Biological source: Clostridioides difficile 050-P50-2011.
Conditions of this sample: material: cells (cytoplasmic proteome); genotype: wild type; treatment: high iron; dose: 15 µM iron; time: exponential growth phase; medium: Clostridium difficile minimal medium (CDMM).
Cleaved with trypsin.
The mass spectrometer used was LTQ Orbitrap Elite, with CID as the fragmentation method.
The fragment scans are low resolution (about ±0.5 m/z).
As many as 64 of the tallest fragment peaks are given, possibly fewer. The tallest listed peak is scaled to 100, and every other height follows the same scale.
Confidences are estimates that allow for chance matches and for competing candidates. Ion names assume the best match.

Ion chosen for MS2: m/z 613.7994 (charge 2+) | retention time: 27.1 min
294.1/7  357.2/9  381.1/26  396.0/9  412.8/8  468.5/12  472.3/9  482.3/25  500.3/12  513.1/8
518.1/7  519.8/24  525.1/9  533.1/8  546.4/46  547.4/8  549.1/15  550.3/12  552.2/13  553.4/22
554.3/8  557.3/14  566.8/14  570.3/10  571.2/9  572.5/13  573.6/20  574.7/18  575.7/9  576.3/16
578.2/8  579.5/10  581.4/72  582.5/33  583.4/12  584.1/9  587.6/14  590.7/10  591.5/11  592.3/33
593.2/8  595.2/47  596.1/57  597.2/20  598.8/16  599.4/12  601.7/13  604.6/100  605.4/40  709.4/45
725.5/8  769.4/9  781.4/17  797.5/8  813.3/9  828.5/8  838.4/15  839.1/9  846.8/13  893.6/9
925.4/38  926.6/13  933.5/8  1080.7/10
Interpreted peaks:
- 604.6: precursor-H2O++
- 709.4: y7+
- 925.4: y9+
- 381.1: y3+
- 482.3: y4+
- 519.8: y10++
- 553.4: y5+
- 838.4: y8+
- 926.6: y9+ isotope
- 599.4: b6-H2O+
- 500.3: b5-H2O+
- 570.3: y11++
- 933.5: b10+
- 828.5: b9-H2O+
- 554.3: y5+ isotope
- 518.1: b5+
- 294.1: y2+
Match: STISEVGATSM[Oxidation]K
Confidence in the match: 0.99
Not ruled out: none in contention
Precursor error: -1.4 ppm
Protein: Aspartyl/glutamyl-tRNA amidotransferase subunit B-related (yqeY, A0A031WIY7)
Residues: 105-116
Organism: Clostridioides difficile
Observed mass: 1225.584 Da
Residues the ladder does not order: V6-G7, M11-K12